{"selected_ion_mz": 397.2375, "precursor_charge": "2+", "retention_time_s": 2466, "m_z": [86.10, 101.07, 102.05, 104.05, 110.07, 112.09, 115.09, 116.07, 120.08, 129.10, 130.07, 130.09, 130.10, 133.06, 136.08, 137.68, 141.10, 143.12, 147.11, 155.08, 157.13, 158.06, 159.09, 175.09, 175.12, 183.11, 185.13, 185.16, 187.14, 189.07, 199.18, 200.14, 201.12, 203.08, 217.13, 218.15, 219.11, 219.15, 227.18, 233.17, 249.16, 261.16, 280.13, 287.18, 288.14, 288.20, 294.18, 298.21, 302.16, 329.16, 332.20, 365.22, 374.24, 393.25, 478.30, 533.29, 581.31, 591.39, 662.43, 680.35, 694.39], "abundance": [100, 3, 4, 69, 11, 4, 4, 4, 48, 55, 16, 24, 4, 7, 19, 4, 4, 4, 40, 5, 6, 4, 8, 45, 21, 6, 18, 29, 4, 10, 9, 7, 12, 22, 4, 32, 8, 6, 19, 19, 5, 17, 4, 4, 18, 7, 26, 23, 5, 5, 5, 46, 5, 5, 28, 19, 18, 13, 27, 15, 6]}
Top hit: MAILFAK [almost certain, 99%]
Mods: none
Molecular formula: C38H64N8O8S
Monoisotopic mass: 792.4568 Da
Share of listed intensity explained: 68%
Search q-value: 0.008
Measured neutral mass: 792.460 Da
Residues whose order the peaks leave open: none
Annotation:
86.10: immonium L/I
104.05: immonium M
120.08: immonium F
129.10: y1-H2O
130.09: y1-NH3
147.11: y1
157.13: AI-CO internal
175.09: a2
185.13: AI internal
199.18: IL-CO internal
200.14: y2-H2O
201.12: y2-NH3
203.08: b2
218.15: y2
219.11: FA internal
227.18: IL internal
233.17: LF-CO internal
261.16: LF internal
298.21: AIL internal
332.20: LFA internal
365.22: y3
374.24: ILF internal
478.30: y4
591.39: y5
662.43: y6

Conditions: Conditions of this sample: organism: Pseudodiploria strigosa; material: coral nubbin (tissue with skeleton). The digest was prepared with trypsin. Spectrometer: Orbitrap Fusion Lumos.